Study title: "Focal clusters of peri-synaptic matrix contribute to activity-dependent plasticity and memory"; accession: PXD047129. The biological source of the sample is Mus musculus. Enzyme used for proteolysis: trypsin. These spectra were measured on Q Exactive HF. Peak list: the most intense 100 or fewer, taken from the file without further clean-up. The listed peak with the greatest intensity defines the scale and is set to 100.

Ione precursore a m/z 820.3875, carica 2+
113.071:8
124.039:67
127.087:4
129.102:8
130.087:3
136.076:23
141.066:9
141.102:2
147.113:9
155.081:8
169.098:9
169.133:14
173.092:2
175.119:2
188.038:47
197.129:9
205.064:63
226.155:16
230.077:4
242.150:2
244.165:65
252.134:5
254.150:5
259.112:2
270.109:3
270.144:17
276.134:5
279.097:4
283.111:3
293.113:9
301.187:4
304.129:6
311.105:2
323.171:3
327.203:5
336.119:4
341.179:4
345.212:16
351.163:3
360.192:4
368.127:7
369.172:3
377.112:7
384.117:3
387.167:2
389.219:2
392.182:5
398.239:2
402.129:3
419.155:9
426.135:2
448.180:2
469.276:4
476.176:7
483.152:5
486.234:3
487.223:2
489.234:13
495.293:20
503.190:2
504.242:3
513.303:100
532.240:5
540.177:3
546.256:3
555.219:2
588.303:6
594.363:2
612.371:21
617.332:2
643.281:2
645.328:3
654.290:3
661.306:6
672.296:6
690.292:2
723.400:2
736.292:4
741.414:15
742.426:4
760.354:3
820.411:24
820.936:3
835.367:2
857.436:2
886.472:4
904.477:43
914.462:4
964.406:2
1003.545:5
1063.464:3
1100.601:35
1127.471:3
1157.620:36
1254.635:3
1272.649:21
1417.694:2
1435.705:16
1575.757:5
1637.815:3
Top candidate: GM[+15.9949]YDGPVYEVPATPK (confidence 0.99)
Mods: oxidation on M2 | Elemental formula: C74H110N16O24S | Theoretical neutral mass: 1638.7600 Da | Error: +0.3 ppm | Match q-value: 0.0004 | Protein match: Dihydropyrimidinase-related protein 1 (Crmp1, P97427) | Position in protein: 497-511 | Organism: Mus musculus | Observed mass: 1638.760 Da | Stretches of unproven order: G1-M2, P11-A12
Ions assigned: 127.087 = GP-CO internal; 129.102 = y1-H2O; 130.087 = y1-NH3; 136.076 = immonium Y; 141.066 = b2-CH4SO; 141.102 = PA-CO internal; 147.113 = y1; 155.081 = GP internal; 169.098 = PA internal; 169.133 = PV-CO internal; 173.092 = AT internal; 197.129 = PV internal; 205.064 = b2; 226.155 = y2-H2O; 244.165 = y2; 252.134 = PAT-H2O internal; 254.150 = GPV internal; 270.109 = DGP internal; 270.144 = PAT internal; 279.097 = YD internal; 283.111 = M[+15.9949]Y-CO internal; 293.113 = YE internal; 304.129 = b3-CH4SO; 311.105 = M[+15.9949]Y internal; 327.203 = y3-H2O; 336.119 = YDG internal; 345.212 = y3; 360.192 = PVY internal; 368.127 = b3; 392.182 = VYE internal; 398.239 = y4-H2O; 419.155 = b4-CH4SO; 426.135 = M[+15.9949]YD internal; 476.176 = b5-CH4SO; 483.152 = b4; 489.234 = PVYE internal; 495.293 = y5-H2O; 513.303 = y5; 540.177 = b5; 588.303 = PVYEV internal; 594.363 = y6-H2O; 612.371 = y6; 672.296 = b7-CH4SO; 723.400 = y7-H2O; 736.292 = b7; 741.414 = y7; 835.367 = b8-CH4SO; 886.472 = y8-H2O; 904.477 = y8; 964.406 = b9-CH4SO; 1003.545 = y9; 1100.601 = y10; 1127.471 = b10; 1157.620 = y11; 1254.635 = y12-H2O; 1272.649 = y12; 1417.694 = y13-H2O; 1435.705 = y13